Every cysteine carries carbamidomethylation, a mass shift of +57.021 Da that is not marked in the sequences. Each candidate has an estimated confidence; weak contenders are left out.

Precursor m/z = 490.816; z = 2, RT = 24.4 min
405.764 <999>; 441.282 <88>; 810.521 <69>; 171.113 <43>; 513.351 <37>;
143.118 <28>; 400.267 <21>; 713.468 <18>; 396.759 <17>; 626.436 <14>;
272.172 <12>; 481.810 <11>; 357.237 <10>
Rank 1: VAPSILKPR (0.99)
Monoisotopic mass: 979.6179 Da
Intensity explained: 100%
Bonds covered: 7 of 8
Measured neutral mass: 979.617 Da
Order not fixed by the main ion series: P8-R9
Peaks accounted for: 143.118 [a2], 171.113 [b2], 272.172 [y2], 357.237 [y6(2+)], 396.759 [y7-H2O(2+)], 400.267 [y3], 405.764 [y7(2+)], 441.282 [y8(2+)], 481.810 [precursor-H2O(2+)], 513.351 [y4], 626.436 [y5], 713.468 [y6], 810.521 [y7]

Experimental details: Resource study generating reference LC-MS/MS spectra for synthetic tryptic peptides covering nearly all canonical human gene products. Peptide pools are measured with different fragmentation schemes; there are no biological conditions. Recorded for this sample: run type: standard. Dissociation method: HCD. Origin: chemical peptide synthesis.